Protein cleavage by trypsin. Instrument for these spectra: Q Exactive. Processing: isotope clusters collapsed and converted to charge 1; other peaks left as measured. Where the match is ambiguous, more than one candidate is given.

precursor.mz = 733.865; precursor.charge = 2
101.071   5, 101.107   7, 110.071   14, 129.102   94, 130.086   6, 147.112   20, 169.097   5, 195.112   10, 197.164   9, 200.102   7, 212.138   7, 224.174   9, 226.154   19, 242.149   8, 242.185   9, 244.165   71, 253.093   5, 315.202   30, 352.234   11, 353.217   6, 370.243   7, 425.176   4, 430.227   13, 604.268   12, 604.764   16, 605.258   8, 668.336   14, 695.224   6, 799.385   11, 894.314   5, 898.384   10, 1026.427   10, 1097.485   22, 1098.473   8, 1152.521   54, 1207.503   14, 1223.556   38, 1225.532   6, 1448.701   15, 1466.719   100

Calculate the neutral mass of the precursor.
The value is 1465.715 Da, the product of (m/z − 1.00728) and 2.

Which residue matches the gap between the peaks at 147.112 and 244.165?
Between the peaks lies a gap of 97.053, matching proline (P), for which the residue mass is 97.053.

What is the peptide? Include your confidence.
KLQAQDDTHDAPK
How sure: 99%

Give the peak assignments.
1466.719: precursor, 129.102: y1-H2O, 244.165: y2, 1152.521: b10, 1223.556: b11, 315.202: y3, 1097.485: y10, 147.112: y1, 226.154: y2-H2O, 604.764: y11-NH3^2, 668.336: y6, 110.071: imm H, 430.227: y4, 604.268: y11-H2O^2, 352.234: b3-H2O, 799.385: b7, 898.384: y8, 242.185: b2, 224.174: b2-H2O, 242.149: internal LQ, 370.243: b3, 200.102: internal QA, 101.107: a1, 130.086: y1-NH3, 353.217: b3-NH3, 1225.532: y11, 253.093: internal HD, 169.097: internal AP, 101.071: imm Q, 425.176: internal THDA

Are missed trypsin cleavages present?
Yes; the enzyme missed 1, after K1.

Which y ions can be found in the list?
y1, y2, y3, y4, y6, y8, y10 and y11.

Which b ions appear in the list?
b2, b3, b7, b10 and b11.

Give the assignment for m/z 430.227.
The peak at m/z 430.227 is assigned to y4, which represents the last 4 residues (DAPK), charge 1+.